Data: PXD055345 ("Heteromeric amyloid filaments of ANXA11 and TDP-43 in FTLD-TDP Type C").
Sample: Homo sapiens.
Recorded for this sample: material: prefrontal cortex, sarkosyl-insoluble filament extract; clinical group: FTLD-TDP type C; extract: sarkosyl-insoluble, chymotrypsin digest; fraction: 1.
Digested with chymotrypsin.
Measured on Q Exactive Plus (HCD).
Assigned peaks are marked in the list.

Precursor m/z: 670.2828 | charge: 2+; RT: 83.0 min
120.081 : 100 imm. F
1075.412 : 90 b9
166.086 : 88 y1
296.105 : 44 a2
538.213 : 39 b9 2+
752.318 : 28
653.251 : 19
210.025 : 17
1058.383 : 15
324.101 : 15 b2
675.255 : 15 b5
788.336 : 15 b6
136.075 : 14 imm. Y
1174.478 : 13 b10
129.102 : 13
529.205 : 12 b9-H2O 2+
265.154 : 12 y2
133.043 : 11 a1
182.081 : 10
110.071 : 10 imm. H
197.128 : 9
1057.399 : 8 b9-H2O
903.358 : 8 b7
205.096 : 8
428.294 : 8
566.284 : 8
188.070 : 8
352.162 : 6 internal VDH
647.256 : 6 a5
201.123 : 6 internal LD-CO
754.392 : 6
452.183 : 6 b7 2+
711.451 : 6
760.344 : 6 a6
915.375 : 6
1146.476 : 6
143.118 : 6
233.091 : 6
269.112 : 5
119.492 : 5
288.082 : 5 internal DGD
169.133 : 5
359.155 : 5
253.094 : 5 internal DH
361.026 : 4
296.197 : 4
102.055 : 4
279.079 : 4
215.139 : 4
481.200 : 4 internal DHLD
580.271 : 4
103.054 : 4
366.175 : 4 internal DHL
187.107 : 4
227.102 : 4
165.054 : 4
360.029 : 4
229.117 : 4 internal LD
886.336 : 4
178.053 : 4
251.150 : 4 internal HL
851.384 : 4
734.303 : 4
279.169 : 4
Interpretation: C(cam)YVDHLDGDVF
Chance of being right: 0.99
Runners-up: none close
Modifications: carbamidomethylation on C1
Elemental formula: C59H82N14O20S
Calculated mass: 1338.5551 Da
Matched intensity: 68%
Bonds covered: 6 of 10
Protein match: Versican core protein (VCAN, P13611)
Neutral mass: 1338.551 Da